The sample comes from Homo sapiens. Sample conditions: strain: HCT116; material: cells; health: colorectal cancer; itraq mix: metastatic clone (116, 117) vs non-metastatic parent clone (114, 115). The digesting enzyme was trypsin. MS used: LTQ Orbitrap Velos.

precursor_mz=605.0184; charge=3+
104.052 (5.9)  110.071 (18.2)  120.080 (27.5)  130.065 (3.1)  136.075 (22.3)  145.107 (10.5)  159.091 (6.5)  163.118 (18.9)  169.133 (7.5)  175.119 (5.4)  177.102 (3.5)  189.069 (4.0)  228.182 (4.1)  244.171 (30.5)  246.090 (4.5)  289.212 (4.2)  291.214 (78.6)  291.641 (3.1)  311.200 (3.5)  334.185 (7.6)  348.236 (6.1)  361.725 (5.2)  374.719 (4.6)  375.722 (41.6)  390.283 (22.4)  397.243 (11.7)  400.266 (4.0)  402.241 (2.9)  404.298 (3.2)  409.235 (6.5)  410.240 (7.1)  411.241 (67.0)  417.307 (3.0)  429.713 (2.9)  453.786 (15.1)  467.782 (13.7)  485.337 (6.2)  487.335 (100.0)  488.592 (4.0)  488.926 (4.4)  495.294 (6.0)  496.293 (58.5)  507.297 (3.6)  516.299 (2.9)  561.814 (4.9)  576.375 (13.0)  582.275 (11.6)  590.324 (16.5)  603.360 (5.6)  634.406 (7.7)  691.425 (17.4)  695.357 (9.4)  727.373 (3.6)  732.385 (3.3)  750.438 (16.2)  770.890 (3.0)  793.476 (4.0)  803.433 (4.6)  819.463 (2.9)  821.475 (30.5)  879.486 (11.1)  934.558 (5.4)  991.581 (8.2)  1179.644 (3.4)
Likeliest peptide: (+144.10)-K(+144.10)FGEAIGMGFPVK(+144.10) (99%)
PTMs: an iTRAQ 4-plex tag on the N-terminus, an iTRAQ 4-plex tag on K1 and an iTRAQ 4-plex tag on K13
Elemental formula: C77[13C]9H137N18[15N]3O19S
Error: +0.0 ppm
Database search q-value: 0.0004
From protein: General transcription factor II-I (GTF2I, P78347)
Protein positions: 879-891
Protein's organism: Homo sapiens
Precursor neutral mass: 1812.033 Da
Peak identities:
ion	m/z
y1	291.214
y2	390.283
y3	487.335
y3^2	244.171
y4	634.406
y5	691.425
y7	879.486
b1	417.307
b3^2	311.200
b4	750.438
b4^2	375.722
b5	821.475
b5^2	411.241
b6	934.558
b6^2	467.782
b7	991.581
b7^2	496.293
b8^2	561.814
b9	1179.644
b9^2	590.324
a5	793.476
int(GM)	189.069
int(GMG)	246.090
M immonium	104.052
F immonium	120.080
tag ion	145.107